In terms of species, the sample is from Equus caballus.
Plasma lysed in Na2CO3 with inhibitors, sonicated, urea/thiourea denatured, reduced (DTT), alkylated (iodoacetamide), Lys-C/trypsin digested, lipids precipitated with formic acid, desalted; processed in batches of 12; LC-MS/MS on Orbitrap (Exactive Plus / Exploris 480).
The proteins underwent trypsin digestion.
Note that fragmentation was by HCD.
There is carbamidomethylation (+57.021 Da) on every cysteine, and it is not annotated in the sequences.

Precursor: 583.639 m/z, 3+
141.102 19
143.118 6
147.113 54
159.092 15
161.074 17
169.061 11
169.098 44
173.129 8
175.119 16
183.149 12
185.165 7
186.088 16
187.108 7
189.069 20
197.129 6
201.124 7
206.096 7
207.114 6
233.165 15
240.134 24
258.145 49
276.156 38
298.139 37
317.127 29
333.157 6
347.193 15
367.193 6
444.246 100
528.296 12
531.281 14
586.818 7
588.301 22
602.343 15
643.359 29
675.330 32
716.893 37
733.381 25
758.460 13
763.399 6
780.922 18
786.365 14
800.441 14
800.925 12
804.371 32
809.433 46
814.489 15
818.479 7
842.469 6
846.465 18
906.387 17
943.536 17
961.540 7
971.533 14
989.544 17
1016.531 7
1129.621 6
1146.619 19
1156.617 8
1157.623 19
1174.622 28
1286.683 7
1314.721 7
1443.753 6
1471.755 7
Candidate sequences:
  MGQFIRLVESGSPAEK: 0.99
Share of listed intensity explained: 65%; Bonds covered: 15 of 15; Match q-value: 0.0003; Source protein: Na(+)/H(+) exchange regulatory cofactor NHE-RF (NHERF1, F7C1X7); Taxon: Equus caballus
Annotated peaks: y4 at 444.246, y1 at 147.113, y2-H2O at 258.145, y15 2+ at 809.433, int(PA) at 169.098, y2 at 276.156, int(PAE) at 298.139, y13 2+ at 716.893, y7 at 675.330, y8 at 804.371, b3 at 317.127, y12 2+ at 643.359, b6 at 733.381, y6 at 588.301, b2 at 189.069, int(PA-CO) at 141.102, b7 at 846.465, y14 2+ at 780.922, a2 at 161.074, int(GQ) at 186.088, y3 at 347.193, y8-H2O at 786.365, y5 at 531.281, y15-NH3 2+ at 800.925, y11 2+ at 586.818, y10 at 1016.531, int(GQF) at 333.157, b6 2+ at 367.193